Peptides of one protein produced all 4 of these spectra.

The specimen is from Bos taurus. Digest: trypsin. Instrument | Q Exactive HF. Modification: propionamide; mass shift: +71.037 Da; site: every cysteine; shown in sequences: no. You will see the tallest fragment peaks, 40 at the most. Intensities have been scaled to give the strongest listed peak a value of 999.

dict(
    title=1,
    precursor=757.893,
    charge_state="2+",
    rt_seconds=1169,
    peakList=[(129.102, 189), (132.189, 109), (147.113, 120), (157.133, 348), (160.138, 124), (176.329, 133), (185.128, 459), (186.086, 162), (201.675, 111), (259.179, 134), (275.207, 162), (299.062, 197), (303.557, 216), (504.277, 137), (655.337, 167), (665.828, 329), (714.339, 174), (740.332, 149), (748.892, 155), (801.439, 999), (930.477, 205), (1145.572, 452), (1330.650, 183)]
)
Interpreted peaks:
129.10 y1-H2O
147.11 y1
157.13 a2
185.13 b2
186.09 GQ internal
275.21 y2
504.28 y4
655.34 PSLNDK internal
665.83 y12 2+
714.34 b7
748.89 precursor-H2O 2+
801.44 y7
930.48 y8
1145.57 y10
1330.65 y12
Peptide matches:
1) ALGQSQEPSLNDKK, 99%

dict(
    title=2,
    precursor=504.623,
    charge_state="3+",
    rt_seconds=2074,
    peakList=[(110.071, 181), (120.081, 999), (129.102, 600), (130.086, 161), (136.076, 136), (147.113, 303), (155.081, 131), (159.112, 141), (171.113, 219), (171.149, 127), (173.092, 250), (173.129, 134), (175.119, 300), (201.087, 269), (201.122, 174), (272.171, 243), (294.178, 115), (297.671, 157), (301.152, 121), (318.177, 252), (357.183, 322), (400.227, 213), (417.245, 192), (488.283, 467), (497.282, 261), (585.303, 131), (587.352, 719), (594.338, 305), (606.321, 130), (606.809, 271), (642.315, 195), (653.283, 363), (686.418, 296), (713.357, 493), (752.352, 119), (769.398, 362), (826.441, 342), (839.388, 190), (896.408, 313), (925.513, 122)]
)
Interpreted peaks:
129.10 y1-H2O
130.09 y1-NH3
147.11 y1
294.18 y6 2+
301.15 y3-NH3
318.18 y3
357.18 b7 2+
417.25 y4
488.28 y5
587.35 y6
686.42 y7
713.36 b7
826.44 b8
925.51 b9
Peptide matches:
1) AGLKNNDLVVAVNGK, 99%

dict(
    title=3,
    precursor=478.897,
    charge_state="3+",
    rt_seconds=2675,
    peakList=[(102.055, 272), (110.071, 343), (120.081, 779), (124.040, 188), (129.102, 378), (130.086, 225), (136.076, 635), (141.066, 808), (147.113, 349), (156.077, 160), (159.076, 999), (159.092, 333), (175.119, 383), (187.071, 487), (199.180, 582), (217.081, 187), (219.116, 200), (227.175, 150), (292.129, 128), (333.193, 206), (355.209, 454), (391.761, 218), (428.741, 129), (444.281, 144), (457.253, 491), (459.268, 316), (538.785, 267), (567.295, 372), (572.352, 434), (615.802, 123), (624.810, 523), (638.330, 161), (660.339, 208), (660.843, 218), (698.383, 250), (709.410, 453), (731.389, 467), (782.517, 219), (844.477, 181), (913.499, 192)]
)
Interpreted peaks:
102.06 imm. E
110.07 imm. H
120.08 imm. F
136.08 imm. Y
159.08 a2
175.12 y1
187.07 b2
355.21 y6 2+
428.74 y7 2+
457.25 y8 2+
459.27 y4
538.79 y9 2+
567.30 y10 2+
572.35 y5
615.80 y11-H2O 2+
624.81 y11 2+
709.41 y6
913.50 y8
Peptide matches:
1) GEDGYGFHLNAVR, 99%

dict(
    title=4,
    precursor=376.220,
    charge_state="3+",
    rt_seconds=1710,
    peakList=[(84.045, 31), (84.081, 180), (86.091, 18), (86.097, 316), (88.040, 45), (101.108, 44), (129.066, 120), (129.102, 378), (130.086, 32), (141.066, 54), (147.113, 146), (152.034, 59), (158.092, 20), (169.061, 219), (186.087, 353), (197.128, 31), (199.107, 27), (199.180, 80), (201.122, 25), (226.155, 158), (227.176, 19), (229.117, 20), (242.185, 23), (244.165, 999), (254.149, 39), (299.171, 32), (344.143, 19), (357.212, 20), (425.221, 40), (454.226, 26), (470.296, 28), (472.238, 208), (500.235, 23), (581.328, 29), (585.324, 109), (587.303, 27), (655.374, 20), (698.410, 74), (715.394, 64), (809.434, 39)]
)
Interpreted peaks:
84.05 imm. Q-NH3
84.08 imm. K-NH3
86.10 imm. L/I
88.04 imm. D
101.11 imm. K
129.10 y1-H2O
130.09 y1-NH3
147.11 y1
158.09 a2
169.06 b2-NH3
186.09 b2
199.18 II-CO internal
201.12 DI-CO internal
226.16 y2-H2O
227.18 II internal
229.12 DI internal
242.19 IK internal
244.17 y2
299.17 b3
344.14 DID internal
357.21 y9 3+
470.30 IIKD internal
472.24 KDID internal
587.30 y5
655.37 b6
715.39 y6
Peptide matches:
1) GQIIKDIDPK, 99%

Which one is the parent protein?
Na(+)/H(+) exchange regulatory cofactor NHE-RF3 (PDZK1, Q3T0X8).

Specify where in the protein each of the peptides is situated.
ALGQSQEPSLNDKK (104-117), GQIIKDIDPK (264-273), AGLKNNDLVVAVNGK (279-293), GEDGYGFHLNAVR (383-395).

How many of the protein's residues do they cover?
Of 520 residues, they cover 52 (10%).